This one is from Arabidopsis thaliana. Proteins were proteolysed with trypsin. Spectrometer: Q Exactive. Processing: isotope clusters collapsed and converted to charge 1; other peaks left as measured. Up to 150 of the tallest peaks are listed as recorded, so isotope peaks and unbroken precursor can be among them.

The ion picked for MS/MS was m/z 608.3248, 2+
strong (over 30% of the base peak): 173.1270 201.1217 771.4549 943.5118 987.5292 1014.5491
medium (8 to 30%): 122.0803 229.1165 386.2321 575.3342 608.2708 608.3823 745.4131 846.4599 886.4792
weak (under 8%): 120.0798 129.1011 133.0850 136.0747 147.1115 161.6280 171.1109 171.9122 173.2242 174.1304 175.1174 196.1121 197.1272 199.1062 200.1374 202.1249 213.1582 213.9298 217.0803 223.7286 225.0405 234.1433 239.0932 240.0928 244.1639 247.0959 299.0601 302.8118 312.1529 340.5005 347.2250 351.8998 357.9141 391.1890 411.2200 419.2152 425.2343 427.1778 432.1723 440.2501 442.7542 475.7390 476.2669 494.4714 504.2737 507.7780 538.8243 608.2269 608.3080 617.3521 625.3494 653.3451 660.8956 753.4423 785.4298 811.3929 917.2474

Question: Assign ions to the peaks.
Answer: 147.1115 is y1 | 234.1433 is y2 | 347.2250 is y3 | 476.2669 is y4 | 575.3342 is y5 | 771.4549 is y7 | 386.2321 is y7 2+ | 886.4792 is y8 | 987.5292 is y9 | 229.1165 is b2 | 129.1011 is y1-H2O | 753.4423 is y7-H2O | 312.1529 is b3-H2O | 427.1778 is b4-H2O | 201.1217 is a2 | 197.1272 is int PV | 217.0803 is int TD | 411.2200 is int DPVV | 425.2343 is int PVVE | 625.3494 is int PVVELS | 202.1249 is a2 isotope

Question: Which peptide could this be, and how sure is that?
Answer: {"DLTDPVVELSK": "secure"}

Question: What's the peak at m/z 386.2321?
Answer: At m/z 386.2321: y7 2+, corresponding to the last 7 residues (PVVELSK), charge 2+.

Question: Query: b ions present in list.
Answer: b2.

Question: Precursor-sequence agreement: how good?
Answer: The mass error is -3.6 ppm, as the calculated m/z is 608.3270.

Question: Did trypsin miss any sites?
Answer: Zero missed sites.